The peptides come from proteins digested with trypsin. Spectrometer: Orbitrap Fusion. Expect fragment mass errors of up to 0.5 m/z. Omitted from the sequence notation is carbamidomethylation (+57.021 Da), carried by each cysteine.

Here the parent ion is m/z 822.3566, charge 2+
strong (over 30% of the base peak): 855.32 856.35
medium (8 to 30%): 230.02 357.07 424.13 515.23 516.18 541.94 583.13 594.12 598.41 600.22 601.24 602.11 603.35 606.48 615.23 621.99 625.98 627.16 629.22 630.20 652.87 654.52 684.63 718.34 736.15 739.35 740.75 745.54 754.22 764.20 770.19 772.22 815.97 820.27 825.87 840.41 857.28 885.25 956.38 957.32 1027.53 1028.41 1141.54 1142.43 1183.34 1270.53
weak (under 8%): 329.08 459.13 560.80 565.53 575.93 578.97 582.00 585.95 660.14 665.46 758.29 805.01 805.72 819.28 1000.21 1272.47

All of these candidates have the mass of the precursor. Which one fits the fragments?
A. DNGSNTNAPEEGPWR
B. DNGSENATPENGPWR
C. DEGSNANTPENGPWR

B; DNGSENATPENGPWR. b and y ions matched in the spectrum: 5 for A, 9 for B and 6 for C.

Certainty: secure
Peak annotations:
| m/z | ion |
|---|---|
| 515.23 | y4 |
| 629.22 | y5 +N |
| 758.29 | y6 +E |
| 855.32 | y7 +P |
| 956.38 | y8 +T |
| 1027.53 | y9 +A |
| 1141.54 | y10 +N |
| 1270.53 | y11 +E |
| 230.02 | b2 +DN |
| 357.07 | b4-17 |
| 600.22 | b6-17 |
| 772.22 | b8-17 |
| 660.14 | a7 |
| 856.35 | y7 M+1 |